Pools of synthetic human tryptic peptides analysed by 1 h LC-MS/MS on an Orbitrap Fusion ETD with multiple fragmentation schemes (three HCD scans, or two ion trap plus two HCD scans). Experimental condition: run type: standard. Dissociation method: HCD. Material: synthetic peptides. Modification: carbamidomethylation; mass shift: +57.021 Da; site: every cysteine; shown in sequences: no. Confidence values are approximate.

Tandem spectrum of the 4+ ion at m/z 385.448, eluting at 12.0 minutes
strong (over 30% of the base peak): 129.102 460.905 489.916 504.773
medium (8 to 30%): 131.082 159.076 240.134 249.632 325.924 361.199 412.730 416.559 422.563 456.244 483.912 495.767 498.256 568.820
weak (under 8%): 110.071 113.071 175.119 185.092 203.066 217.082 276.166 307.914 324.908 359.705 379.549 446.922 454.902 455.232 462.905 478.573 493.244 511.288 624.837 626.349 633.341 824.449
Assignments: y1 = 175.12 | y2 = 361.20 | y3 = 498.26 | y3++ = 249.63 | y4 = 626.35 | y6 = 824.45 | y6++ = 412.73 | y7++ = 456.24 | y8++ = 504.77 | y9++ = 568.82 | y9+++ = 379.55 | y10++ = 633.34 | y10+++ = 422.56 | y11+++ = 460.91 | y12+++ = 489.92 | b2 = 159.08 | y8-H2O++ = 495.77 | a2 = 131.08 | PS internal = 185.09 | SD internal = 203.07 | PSPTK internal = 511.29 | immonium H = 110.07
Candidate: ASDEKPSPTKHWR (confidence 0.99)
Mods: none | Molecular formula: C67H103N21O21 | Matched intensity: 70% | Stretches of unproven order: P8-T9